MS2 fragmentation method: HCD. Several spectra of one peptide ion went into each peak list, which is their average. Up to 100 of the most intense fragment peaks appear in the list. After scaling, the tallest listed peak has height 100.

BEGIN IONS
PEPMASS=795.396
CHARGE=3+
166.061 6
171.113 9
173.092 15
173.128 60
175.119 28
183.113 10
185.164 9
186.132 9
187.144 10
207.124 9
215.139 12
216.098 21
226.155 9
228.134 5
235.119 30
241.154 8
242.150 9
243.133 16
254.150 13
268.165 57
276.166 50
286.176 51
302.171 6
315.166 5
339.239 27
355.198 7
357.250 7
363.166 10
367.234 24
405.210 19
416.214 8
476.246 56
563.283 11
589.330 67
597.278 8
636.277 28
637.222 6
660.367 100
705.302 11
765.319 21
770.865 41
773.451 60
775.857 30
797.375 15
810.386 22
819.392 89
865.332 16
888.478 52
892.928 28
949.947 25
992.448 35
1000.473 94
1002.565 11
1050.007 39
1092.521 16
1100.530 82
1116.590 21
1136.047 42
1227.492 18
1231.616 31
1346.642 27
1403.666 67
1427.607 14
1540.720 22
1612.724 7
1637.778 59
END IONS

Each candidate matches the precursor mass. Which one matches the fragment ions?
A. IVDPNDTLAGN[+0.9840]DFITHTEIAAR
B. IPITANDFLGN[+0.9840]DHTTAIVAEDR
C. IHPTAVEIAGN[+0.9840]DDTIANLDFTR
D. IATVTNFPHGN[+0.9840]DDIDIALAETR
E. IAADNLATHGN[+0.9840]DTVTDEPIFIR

D fits best. The counts of b and y ions that match are 3 for A, 2 for B, 4 for C, 23 for D and 3 for E.

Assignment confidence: 99%
Fragment annotation: 175.12 [y1], 276.17 [y2], 405.21 [y3], 476.25 [y4], 589.33 [y5], 660.37 [y6], 773.45 [y7], 888.48 [y8], 1116.59 [y10], 1231.62 [y11], 1346.64 [y12], 1403.67 [y13], 1540.72 [y14], 770.87 [y14^2], 1637.78 [y15], 819.39 [y15^2], 892.93 [y16^2], 949.95 [y17^2], 1000.47 [y18^2], 1050.01 [y19^2], 1100.53 [y20^2], 1136.05 [y21^2], 286.18 [b3], 810.39 [y15-H2O^2], 268.17 [b3-H2O], 367.23 [b4-H2O], 173.09 [AT internal], 207.12 [PH-CO internal], 216.10 [TN internal], 235.12 [PH internal], 302.17 [TVT internal], 315.17 [VTN internal], 363.17 [TNF internal], 416.21 [TVTN internal], 637.22 [PHGN[+0.9840]DD internal]